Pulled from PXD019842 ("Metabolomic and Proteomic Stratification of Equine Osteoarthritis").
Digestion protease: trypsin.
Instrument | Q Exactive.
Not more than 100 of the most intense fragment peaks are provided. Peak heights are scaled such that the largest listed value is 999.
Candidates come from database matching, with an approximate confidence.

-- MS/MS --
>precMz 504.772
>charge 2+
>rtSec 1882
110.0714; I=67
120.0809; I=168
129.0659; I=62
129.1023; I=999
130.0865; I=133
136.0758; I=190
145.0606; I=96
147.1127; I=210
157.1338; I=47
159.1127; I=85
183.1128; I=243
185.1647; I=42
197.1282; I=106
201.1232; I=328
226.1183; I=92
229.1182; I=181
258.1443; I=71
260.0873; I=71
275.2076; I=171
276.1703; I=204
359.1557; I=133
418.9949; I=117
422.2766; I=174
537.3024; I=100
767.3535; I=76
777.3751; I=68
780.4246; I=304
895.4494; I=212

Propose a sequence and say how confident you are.
LDGSVDFKK 99%

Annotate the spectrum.
immonium F = 120.08 | y1-H2O = 129.10 | y1-NH3 = 130.09 | internal GS = 145.06 | y1 = 147.11 | a2 = 201.12 | b2 = 229.12 | a3 = 258.14 | internal DGS = 260.09 | y2 = 275.21 | internal FK = 276.17 | internal DGSV = 359.16 | y3 = 422.28 | y4 = 537.30 | y7 = 780.42 | y8 = 895.45